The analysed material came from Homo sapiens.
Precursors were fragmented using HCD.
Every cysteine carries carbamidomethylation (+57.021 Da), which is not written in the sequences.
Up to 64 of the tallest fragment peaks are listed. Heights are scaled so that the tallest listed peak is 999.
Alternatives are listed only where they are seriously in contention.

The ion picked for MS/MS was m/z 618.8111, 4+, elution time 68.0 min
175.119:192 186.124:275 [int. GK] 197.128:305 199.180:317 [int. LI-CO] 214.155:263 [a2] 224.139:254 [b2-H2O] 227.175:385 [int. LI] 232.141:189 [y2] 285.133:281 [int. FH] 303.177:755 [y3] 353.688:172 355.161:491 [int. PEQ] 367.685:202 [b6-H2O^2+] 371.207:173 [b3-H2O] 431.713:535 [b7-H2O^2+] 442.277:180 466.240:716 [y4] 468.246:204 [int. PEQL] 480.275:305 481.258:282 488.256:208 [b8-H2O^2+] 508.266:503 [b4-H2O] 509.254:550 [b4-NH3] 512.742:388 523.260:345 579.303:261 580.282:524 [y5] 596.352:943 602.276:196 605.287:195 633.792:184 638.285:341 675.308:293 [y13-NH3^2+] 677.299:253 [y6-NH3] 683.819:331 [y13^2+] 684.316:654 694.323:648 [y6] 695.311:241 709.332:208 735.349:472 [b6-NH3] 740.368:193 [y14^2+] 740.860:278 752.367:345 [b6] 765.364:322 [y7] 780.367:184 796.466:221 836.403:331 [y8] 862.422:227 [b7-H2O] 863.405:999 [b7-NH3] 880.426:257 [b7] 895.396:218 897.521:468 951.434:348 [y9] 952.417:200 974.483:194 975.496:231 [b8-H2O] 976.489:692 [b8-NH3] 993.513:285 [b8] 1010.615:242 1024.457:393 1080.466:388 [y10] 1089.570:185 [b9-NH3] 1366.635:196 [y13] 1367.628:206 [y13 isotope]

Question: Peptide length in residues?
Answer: Number of residues: 22.

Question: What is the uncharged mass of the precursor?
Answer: 2471.215 Da, which is the difference m/z − 1.00728 multiplied by 4.

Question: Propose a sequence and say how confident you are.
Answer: QLFHPEQLITGKEDAANNYARG
Est. probability: 99%
Next best: none found

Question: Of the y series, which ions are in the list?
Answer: y2, y3, y4, y5, y6, y7, y8, y9, y10, y13 and y14.

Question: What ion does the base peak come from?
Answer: m/z 863.405 is due to b7-NH3, that is, the first 7 residues (QLFHPEQ), charge 1+ after loss of ammonia.

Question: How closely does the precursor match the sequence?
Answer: theoretical_mz=618.8121; error=-1.6 ppm.